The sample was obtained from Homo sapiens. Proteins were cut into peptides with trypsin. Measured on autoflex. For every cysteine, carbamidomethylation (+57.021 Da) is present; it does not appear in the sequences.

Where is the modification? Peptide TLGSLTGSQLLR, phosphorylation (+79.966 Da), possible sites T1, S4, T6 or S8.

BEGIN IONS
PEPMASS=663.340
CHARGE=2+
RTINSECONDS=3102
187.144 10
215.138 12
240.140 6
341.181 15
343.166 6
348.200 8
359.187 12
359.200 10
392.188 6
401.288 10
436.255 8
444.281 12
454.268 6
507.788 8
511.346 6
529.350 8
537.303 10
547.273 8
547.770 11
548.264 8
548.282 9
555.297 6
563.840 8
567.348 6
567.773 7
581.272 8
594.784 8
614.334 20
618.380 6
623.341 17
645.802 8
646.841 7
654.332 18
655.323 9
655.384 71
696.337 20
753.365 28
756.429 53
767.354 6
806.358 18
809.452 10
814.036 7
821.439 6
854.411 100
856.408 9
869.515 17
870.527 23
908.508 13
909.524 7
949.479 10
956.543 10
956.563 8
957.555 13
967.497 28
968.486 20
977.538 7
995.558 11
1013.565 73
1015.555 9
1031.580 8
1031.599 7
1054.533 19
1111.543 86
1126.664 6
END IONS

With the modification at S8, the peptide reads TLGSLTGS[+79.9663]QLLR. With the modification on S8 there is a fit to y5 at 696.337 and y6 at 753.365; with it on T6 there is not. ion(s): y6 at 753.365, y7 at 854.411 and y8 at 967.497 | fits: S8 | does not fit: S4. A modification at S8 accounts for y6 at 753.365, y7 at 854.411 and y10 at 1111.543, whereas one at T1 does not.

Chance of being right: 0.99
Assignments:
mz,ion
401.288,y3
529.350,y4
696.337,y5
753.365,y6
854.411,y7
967.497,y8
1054.533,y9
1111.543,y10
215.138,b2
359.187,b4
655.384,y6-98
756.429,y7-98
869.515,y8-98
949.479,y8-18
956.543,y9-98
1013.565,y10-98
547.273,y10-18(2+)
547.770,y10-17(2+)
1126.664,y11-98
563.840,y11-98(2+)
341.181,b4-18
454.268,b5-18
187.144,a2
654.332,prec-18(2+)